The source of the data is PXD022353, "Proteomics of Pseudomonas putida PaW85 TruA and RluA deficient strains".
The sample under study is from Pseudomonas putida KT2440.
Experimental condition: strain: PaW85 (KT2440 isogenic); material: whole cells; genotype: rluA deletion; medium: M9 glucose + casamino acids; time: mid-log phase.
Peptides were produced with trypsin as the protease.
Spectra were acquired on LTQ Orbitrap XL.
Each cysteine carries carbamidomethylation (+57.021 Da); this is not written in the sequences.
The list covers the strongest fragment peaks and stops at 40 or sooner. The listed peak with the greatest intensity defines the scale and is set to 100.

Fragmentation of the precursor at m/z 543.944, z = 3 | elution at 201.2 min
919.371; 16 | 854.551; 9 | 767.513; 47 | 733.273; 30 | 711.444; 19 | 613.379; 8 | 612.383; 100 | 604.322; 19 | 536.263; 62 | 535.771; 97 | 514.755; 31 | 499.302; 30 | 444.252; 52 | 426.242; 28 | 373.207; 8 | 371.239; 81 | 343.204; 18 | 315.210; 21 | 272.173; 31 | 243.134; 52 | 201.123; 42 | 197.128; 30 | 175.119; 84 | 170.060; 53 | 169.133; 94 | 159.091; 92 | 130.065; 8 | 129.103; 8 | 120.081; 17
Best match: AHDFDFWVLQPVR 90%
Formula: C78H108N20O19 | Backbone bonds with an ion: 5 of 12 | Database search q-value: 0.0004 | From protein: Heme iron utilization protein (PP_1358, Q88N58) | Residues: 141-153 | Organism: Pseudomonas putida | Precursor neutral mass: 1628.810 Da | Order not shown by the fragments: A1-W7, P11-V12
Assignments:
612.383 y(5)
159.091 imm W
175.119 y(1)
371.239 y(3)
499.302 y(4)
711.444 y(6)
120.081 imm F
919.371 b(7)